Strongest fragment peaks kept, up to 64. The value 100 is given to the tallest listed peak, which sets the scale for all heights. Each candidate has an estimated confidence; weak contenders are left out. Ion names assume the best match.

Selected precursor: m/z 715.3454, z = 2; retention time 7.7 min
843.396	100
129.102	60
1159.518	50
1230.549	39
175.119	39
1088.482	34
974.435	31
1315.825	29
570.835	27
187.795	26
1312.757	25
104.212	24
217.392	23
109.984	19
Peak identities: y1 +R (175.119) | y7 (843.396) | y8 +M (974.435) | y9 +N (1088.482) | y10 +A (1159.518) | y11 +A (1230.549)
ID: AKAANMPNDNIDR (very high, 99%)
Modifications: none | Monoisotopic mass: 1428.6780 Da | Explained intensity: 56% | From protein: Probable transcriptional regulatory protein CPZ25_005515 (CPZ25_005515, A0A4P9C5Z1) | Protein positions: 56-68 | Residues whose order the peaks leave open: A1-K2, P7-D12

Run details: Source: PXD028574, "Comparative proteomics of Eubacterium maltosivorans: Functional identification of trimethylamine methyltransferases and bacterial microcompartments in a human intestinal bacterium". The analysed material came from Eubacterium maltosivorans. Experimental condition: material: cells; medium: basal medium with 2.5 g/L peptone and 2.5 g/L yeast extract; treatment: carnitine; dose: 20 mM; time: late exponential phase. Proteins were digested with trypsin. Instrument: Orbitrap Exploris 480, HCD.